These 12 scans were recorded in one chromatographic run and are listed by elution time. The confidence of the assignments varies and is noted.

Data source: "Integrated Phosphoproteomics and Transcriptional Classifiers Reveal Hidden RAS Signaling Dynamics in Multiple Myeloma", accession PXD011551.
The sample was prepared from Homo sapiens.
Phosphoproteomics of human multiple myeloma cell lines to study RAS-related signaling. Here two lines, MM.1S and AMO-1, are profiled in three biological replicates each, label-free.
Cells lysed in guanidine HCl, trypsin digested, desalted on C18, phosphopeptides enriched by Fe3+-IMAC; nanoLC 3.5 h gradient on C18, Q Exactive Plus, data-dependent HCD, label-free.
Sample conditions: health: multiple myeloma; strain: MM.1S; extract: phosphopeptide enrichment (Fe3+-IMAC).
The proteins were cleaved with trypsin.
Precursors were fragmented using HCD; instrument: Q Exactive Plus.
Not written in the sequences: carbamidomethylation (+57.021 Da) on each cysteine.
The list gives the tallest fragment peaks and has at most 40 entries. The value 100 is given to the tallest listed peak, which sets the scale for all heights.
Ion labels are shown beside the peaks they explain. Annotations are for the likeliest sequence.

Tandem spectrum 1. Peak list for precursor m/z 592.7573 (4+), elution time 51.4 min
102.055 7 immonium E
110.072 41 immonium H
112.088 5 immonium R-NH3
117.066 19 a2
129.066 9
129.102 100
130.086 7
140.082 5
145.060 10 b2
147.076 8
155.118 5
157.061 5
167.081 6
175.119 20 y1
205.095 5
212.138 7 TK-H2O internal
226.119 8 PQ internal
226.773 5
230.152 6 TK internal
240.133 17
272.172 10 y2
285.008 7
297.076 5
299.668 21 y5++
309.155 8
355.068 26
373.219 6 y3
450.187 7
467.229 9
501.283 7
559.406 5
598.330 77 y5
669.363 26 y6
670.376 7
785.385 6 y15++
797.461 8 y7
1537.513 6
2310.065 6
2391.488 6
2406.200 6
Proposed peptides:
- GSSSSS(ph)PEHSASSDSTKAPQTPR | 45%
- GSSSS(ph)SPEHSASSDSTKAPQTPR | 15%
- GSSS(ph)SSPEHSASSDSTKAPQTPR | 10%
- GSS(ph)SSSPEHSASSDSTKAPQTPR | 10%
Localization is not certain.

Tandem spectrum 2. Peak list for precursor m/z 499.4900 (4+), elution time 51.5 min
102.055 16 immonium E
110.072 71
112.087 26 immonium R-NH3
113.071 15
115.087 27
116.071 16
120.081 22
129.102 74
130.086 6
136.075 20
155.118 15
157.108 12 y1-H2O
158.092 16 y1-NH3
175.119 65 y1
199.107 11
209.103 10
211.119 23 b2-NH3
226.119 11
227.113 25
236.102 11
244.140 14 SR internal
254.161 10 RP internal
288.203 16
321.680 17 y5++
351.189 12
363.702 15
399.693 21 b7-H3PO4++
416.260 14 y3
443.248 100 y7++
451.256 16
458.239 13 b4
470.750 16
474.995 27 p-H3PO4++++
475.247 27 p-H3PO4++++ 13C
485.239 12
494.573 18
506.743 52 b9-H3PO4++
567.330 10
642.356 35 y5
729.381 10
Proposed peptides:
- ARTES(ph)RDVDSRPEIQR | 65%
- ART(ph)ESRDVDSRPEIQR | 25%
Localization is not certain.
Taxon: Homo sapiens

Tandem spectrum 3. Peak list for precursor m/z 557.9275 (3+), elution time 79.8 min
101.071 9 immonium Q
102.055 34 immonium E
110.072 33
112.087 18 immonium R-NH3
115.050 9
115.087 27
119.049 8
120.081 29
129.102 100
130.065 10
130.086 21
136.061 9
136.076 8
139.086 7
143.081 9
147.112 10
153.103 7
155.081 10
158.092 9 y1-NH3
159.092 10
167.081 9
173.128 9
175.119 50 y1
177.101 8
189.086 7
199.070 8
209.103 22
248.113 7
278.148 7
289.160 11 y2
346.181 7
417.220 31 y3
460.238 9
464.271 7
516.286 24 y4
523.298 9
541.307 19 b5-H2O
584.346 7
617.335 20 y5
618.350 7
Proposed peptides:
- TRLSTAS(ph)EETVQNR | 40%
- TRLS(ph)TASEETVQNR | 25%
- T(ph)RLSTASEETVQNR | 15%
- TRLST(ph)ASEETVQNR | 10%
Localization is not certain.
Taxon: Homo sapiens

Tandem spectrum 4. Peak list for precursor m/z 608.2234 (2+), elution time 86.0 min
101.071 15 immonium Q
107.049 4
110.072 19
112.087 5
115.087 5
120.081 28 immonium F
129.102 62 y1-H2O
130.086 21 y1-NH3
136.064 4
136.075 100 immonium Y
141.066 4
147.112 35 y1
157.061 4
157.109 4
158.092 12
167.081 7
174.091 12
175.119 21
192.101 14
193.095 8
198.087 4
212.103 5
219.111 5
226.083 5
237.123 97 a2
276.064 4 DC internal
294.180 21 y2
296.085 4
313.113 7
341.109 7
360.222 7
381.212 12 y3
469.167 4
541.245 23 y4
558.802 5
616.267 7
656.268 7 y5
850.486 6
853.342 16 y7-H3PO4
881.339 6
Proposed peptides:
- TYS(ph)QDCSFK | 90%
- T(ph)YSQDCSFK | 5%
Localization is not certain.
Taxon: Homo sapiens

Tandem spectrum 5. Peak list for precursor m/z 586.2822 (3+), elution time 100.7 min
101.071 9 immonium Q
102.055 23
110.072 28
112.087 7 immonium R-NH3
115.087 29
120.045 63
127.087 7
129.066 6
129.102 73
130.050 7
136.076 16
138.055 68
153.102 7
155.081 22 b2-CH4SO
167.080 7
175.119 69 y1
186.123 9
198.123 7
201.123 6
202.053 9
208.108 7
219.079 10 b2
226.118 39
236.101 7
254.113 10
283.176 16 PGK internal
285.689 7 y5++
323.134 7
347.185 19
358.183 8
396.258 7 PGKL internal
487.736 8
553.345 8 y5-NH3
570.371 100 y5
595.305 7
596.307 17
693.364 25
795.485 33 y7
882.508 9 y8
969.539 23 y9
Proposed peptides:
- AM(ox)S(ph)TTSISSPQPGKLR | 40%
- AM(ox)ST(ph)TSISSPQPGKLR | 25%
- AM(ox)STTS(ph)ISSPQPGKLR | 15%
- AM(ox)STT(ph)SISSPQPGKLR | 10%
Localization is not certain.
Taxon: Homo sapiens

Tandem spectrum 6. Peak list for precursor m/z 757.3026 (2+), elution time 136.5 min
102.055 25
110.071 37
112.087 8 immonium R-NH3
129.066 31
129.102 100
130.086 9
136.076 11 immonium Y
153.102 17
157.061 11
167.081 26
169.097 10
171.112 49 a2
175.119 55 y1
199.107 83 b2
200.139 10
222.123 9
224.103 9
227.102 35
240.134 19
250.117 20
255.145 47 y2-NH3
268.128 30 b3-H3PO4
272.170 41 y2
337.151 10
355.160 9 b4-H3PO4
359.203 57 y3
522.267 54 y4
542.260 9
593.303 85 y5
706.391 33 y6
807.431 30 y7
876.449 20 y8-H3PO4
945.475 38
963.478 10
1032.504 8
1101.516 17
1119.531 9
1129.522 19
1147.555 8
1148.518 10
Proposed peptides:
- TPS(ph)SSS(ph)TLAYSPR | 55%
- TPSS(ph)SS(ph)TLAYSPR | 20%
- TPS(ph)SS(ph)STLAYSPR | 10%
Localization is not certain.
Taxon: Homo sapiens

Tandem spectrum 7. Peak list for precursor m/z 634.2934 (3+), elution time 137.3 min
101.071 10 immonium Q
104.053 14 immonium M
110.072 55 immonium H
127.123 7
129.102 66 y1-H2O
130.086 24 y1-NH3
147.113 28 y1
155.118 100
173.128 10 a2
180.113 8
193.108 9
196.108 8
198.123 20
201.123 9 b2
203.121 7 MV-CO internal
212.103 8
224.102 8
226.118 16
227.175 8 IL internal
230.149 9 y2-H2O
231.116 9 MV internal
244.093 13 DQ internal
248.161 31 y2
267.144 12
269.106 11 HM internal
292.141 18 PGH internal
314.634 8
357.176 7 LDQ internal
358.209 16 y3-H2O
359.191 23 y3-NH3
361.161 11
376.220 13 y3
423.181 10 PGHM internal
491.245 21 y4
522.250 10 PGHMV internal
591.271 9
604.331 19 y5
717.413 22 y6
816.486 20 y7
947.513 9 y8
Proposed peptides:
- ISS(ph)KS(ph)PGHMVILDQTK | 90%
- IS(ph)SKS(ph)PGHMVILDQTK | 5%
Localization is not certain.
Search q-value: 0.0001; Taxon: Homo sapiens

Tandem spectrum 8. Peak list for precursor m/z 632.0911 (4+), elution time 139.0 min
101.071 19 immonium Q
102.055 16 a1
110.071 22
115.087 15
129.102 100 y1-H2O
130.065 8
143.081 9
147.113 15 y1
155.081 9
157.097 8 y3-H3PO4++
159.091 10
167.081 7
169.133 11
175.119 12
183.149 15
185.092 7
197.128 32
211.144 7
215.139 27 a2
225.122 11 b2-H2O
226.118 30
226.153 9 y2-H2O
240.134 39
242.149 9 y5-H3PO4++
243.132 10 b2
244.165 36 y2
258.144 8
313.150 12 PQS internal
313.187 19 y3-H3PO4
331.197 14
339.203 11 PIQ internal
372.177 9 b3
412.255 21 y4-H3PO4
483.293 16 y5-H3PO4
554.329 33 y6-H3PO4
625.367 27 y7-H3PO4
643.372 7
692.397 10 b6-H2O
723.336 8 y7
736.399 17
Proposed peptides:
- ELEKPIQSKPQSPVIQAAAVS(ph)PK | 90%
Taxon: Homo sapiens

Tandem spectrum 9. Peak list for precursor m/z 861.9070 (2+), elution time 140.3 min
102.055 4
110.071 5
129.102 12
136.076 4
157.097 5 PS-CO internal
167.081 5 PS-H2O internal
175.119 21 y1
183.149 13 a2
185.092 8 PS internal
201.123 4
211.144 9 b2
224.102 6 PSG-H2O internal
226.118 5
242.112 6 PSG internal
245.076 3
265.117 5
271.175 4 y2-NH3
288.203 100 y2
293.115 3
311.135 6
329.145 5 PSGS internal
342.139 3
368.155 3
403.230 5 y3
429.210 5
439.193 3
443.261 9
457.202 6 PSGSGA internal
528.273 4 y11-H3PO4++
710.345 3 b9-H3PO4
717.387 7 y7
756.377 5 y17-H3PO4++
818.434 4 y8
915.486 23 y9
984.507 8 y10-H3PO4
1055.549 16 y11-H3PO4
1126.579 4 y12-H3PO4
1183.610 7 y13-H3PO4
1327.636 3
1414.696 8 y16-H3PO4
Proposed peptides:
- LPSGSGAAS(ph)PTGSAVDIR | 99%
Taxon: Homo sapiens

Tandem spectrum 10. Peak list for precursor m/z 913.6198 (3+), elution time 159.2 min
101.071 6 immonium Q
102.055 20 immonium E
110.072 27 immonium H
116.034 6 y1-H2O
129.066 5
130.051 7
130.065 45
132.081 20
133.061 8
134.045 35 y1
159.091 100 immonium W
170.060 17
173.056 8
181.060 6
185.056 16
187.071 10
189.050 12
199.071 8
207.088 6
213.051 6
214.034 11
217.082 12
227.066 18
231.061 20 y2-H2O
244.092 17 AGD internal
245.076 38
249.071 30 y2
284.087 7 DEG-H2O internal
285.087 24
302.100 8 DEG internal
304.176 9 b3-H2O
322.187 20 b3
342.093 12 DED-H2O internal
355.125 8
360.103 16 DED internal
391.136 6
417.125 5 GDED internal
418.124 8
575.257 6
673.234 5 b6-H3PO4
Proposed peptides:
- AIHS(ph)S(ph)DEGEDQAGDEDEDDEWDD | 60%

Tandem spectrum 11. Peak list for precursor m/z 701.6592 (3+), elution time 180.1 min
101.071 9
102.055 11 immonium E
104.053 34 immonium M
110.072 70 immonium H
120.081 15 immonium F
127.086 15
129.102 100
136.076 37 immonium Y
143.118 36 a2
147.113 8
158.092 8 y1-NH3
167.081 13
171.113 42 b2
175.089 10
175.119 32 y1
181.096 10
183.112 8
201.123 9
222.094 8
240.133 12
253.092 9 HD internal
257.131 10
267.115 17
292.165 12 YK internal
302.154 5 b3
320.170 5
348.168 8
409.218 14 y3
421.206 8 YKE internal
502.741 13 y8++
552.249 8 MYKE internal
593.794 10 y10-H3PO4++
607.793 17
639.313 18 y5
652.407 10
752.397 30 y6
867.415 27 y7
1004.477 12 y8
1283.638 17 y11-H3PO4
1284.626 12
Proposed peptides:
- VAMYKEPS(ph)LHDLTEFSR | 98%
Taxon: Homo sapiens

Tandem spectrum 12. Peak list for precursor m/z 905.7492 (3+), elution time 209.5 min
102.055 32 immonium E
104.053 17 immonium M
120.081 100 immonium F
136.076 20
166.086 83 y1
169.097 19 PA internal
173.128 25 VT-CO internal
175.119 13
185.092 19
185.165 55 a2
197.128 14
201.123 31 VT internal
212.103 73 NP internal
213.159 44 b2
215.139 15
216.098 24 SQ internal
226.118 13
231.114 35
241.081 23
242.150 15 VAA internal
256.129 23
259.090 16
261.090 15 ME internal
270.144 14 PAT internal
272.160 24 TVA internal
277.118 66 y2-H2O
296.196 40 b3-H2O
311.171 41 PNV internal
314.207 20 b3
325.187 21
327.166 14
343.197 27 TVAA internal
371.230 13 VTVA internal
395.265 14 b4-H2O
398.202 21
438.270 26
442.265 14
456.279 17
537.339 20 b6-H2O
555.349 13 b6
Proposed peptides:
- IVTVAAISQDSNPATPNVS(ph)TNMEEF | 25%
- IVTVAAISQDSNPAT(ph)PNVSTNMEEF | 20%
- IVTVAAISQDSNPATPNVST(ph)NMEEF | 10%
Localization is not certain.